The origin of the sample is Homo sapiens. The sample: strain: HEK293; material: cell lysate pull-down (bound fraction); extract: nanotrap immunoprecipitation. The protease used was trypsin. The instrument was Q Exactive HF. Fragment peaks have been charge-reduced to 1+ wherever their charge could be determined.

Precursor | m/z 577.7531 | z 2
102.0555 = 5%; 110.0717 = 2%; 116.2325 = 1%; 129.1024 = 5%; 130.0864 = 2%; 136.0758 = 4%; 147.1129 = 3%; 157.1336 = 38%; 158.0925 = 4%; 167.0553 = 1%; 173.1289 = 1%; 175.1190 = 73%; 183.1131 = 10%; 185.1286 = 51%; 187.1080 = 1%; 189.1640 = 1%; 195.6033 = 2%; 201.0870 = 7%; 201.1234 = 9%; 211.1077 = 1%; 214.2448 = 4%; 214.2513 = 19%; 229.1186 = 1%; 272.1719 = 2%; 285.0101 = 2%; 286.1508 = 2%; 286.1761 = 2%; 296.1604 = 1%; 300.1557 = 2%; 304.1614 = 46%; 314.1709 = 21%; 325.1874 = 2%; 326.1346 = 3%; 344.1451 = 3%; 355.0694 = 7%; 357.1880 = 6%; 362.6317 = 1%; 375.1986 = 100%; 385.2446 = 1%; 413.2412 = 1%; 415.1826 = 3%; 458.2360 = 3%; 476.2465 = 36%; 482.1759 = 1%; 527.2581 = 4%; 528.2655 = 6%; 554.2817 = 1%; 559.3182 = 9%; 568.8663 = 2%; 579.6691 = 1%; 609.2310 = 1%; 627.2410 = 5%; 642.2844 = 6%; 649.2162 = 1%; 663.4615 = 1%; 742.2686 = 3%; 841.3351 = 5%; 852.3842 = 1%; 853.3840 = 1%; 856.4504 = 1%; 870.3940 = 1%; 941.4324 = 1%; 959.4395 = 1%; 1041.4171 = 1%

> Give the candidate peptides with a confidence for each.
1. IAEVDC(triox)TAER (prob. 0.90)

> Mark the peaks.
102.06 E immonium | 157.13 a2 | 158.09 y1-17 | 175.12 y1 | 185.13 b2 | 201.09 internal AE | 201.12 internal EV-28 | 211.11 internal EV-18 | 229.12 internal EV | 286.15 y2-18 | 286.18 a3 | 296.16 b3-18 | 300.16 internal AEV | 304.16 y2 | 314.17 b3 | 326.13 internal EVD-18 | 344.15 internal EVD | 357.19 y3-18 | 362.63 y6-18(2+) | 375.20 y3 | 385.24 a4 | 413.24 b4 | 415.18 internal AEVD | 458.24 y4-18 | 476.25 y4 | 528.27 b5 | 609.23 y5-18 | 627.24 y5 | 742.27 y6 | 841.34 y7 | 1041.42 y9

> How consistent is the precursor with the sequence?
Using the theoretical m/z of 577.7533, one obtains an error of -0.4 ppm.

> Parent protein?
Thioredoxin domain-containing protein 5 (TXNDC5, Q8NBS9), residues 376 to 385.

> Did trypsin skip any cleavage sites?
The peptide contains none.